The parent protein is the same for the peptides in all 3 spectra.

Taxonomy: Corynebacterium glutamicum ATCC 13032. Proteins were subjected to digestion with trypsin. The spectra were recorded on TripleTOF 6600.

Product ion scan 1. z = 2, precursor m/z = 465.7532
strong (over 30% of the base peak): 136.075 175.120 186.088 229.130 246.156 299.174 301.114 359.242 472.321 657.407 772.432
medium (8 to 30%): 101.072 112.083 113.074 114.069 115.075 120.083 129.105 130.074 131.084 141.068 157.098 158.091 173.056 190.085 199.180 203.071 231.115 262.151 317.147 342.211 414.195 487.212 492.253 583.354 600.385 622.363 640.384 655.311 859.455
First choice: ASDGQLIAR (near certain)
Fragment ions: 101.07 [immonium Q] | 131.08 [a2] | 141.07 [b2-H2O] | 158.09 [y1-NH3] | 173.06 [DG internal] | 175.12 [y1] | 186.09 [GQ internal] | 229.13 [y2-NH3] | 246.16 [y2] | 299.17 [GQL internal] | 301.11 [DGQ internal] | 342.21 [y3-NH3] | 359.24 [y3] | 472.32 [y4] | 583.35 [y5-NH3] | 600.39 [y5] | 640.38 [y6-NH3] | 657.41 [y6] | 772.43 [y7] | 859.46 [y8]

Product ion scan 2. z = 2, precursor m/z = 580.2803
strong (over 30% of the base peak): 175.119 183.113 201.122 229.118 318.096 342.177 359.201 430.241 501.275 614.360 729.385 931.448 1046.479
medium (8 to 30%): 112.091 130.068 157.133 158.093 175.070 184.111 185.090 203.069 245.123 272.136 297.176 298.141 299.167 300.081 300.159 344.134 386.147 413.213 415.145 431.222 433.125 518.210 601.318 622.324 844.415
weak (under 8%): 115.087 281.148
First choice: LDSDDLAAPSR (near certain)
Fragment ions: 158.09 [y1-NH3] | 175.12 [y1] | 185.09 [PS internal] | 201.12 [a2] | 229.12 [b2] | 245.12 [y2-NH3] | 298.14 [b3-H2O] | 299.17 [y6-NH3 2+] | 342.18 [y3-NH3] | 359.20 [y3] | 413.21 [y4-NH3] | 430.24 [y4] | 501.28 [y5] | 614.36 [y6] | 729.39 [y7] | 844.42 [y8] | 931.45 [y9] | 1046.48 [y10]

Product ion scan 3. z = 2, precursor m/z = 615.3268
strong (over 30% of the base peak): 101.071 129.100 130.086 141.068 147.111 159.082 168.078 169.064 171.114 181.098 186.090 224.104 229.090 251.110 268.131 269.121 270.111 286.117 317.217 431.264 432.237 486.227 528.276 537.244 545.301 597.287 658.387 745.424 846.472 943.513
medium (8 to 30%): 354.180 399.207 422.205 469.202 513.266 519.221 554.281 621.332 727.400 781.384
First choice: QGTPTSLNNGIK (near certain)
Fragment ions: 101.07 [a1] | 129.10 [y1-H2O] | 130.09 [y1-NH3] | 147.11 [y1] | 168.08 [b2-H2O] | 169.06 [b2-NH3] | 171.11 [GI internal] | 186.09 [b2] | 269.12 [b3-H2O] | 270.11 [b3-NH3] | 317.22 [y3] | 431.26 [y4] | 513.27 [PTSLN internal] | 528.28 [y5-NH3] | 545.30 [y5] | 658.39 [y6] | 727.40 [y7-H2O] | 745.42 [y7] | 781.38 [b8-H2O] | 846.47 [y8] | 943.51 [y9]

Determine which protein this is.
Glycosyltransferases involved in cell wall biogenesis (Cgl0363, Q8NTE4).

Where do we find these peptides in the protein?
QGTPTSLNNGIK (69-80), ASDGQLIAR (81-89), LDSDDLAAPSR (90-100).

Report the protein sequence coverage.
Coverage = 32/274 residues = 12%.